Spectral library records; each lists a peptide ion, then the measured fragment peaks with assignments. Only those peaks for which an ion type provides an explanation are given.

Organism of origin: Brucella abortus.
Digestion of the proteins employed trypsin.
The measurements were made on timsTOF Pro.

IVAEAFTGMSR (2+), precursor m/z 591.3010
272.125   0.10 [int AEA]
348.154   0.06 [int EAF]
349.666   0.04 [y6++]
413.243   0.09 [b4+]
450.209   0.04 [y4+]
484.279   0.06 [b5+]
551.264   0.27 [y5+]
582.801   0.06 [precursor-NH3++]
698.323   0.13 [y6+]
769.360   0.60 [y7+]
898.407   0.21 [y8+]
952.435   0.17 [y9-NH3+]
969.445   1.00 [y9+]
Certainty: very high, 99%

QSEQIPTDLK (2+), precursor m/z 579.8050
260.196   0.06 [y2+]
327.129   0.10 [b3-H2O+]
328.111   0.08 [b3-NH3+]
345.147   0.03 [b3+]
375.224   0.07 [y3+]
399.224   0.15 [y7-NH3++]
456.171   0.33 [b4-NH3+]
458.224   0.03 [int SEQI]
463.746   0.14 [y8-NH3++]
473.202   0.03 [b4+]
476.279   0.07 [y4+]
558.285   0.07 [a5+]
568.277   0.08 [b5-H2O+]
570.801   0.22 [precursor-H2O++]
571.299   0.35 [precursor-NH3++]
573.324   1.00 [y5+]
586.286   0.12 [b5+]
686.411   0.20 [y6+]
814.457   0.13 [y7+]
943.506   0.05 [y8+]
944.505   0.06 [y8+ iso1]
1030.541   0.07 [y9+]
Certainty: very high, 99%

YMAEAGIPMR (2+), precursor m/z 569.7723
267.119   0.22 [a2+]
295.109   0.08 [b2+]
366.149   0.09 [b3+]
385.203   0.04 [y3-H2O+]
403.212   0.16 [y3+]
495.192   0.07 [b4+]
516.293   0.11 [y4+]
573.319   0.32 [y5+]
644.356   0.66 [y6+]
755.382   0.05 [y7-H2O+]
773.398   0.52 [y7+]
826.423   0.05 [y8-H2O+]
844.434   1.00 [y8+]
975.466   0.12 [y9+]
Certainty: very high, 99%